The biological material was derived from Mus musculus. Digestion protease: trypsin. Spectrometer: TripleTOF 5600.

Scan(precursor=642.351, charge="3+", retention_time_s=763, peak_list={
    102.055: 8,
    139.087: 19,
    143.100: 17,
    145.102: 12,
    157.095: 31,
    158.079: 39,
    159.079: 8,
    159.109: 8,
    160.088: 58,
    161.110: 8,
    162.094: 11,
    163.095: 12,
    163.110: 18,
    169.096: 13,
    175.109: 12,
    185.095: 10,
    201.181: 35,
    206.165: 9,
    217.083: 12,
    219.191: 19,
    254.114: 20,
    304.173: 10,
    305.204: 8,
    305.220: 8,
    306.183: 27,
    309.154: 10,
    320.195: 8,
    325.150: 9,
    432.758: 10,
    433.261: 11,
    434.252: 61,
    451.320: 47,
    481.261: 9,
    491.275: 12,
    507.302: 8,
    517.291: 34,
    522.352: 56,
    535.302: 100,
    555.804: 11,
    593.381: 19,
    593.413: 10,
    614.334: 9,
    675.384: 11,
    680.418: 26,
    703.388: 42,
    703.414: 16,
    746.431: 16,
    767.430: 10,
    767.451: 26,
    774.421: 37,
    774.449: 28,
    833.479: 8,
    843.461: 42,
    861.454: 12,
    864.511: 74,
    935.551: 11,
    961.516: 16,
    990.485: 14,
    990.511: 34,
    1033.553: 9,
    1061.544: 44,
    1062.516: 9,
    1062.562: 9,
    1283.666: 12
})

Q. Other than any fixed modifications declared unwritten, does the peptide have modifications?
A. Yes. On the peptide: an iTRAQ 8-plex tag on the N-terminus and an iTRAQ 8-plex tag on K14.

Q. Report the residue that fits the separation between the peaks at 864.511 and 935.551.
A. The match is alanine (A): gap 71.040, residue mass 71.037.

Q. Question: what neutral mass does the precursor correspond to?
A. From (m/z − 1.00728) × 3 we get 1924.031 Da.

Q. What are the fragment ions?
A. 451.32 = y1, 522.35 = y2, 593.38 = y3, 680.42 = y4, 767.45 = y5, 864.51 = y6, 432.76 = y6 2+, 935.55 = y7, 434.25 = b1, 535.30 = b2, 703.39 = b4, 774.42 = b5, 861.45 = b6, 990.51 = b7, 1061.54 = b8, 517.29 = b2-H2O, 614.33 = b3-H2O, 843.46 = b6-H2O, 507.30 = a2, 746.43 = a5, 169.10 = internal PA, 102.06 = immonium E

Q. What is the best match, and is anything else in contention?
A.
#1 [+304.2054]-ETPAASEAPSSAAK[+304.2054] (0.99)

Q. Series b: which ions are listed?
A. b1, b2, b4, b5, b6, b7 and b8.

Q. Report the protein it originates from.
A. Brain acid soluble protein 1 (Basp1, Q91XV3), residues 182 to 195.

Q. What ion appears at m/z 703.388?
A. Ion: b4. m/z: 703.388. Corresponds to the first 4 residues (ETPA), charge 1+.

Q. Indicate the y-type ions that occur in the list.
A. y1, y2, y3, y4, y5, y6 and y7.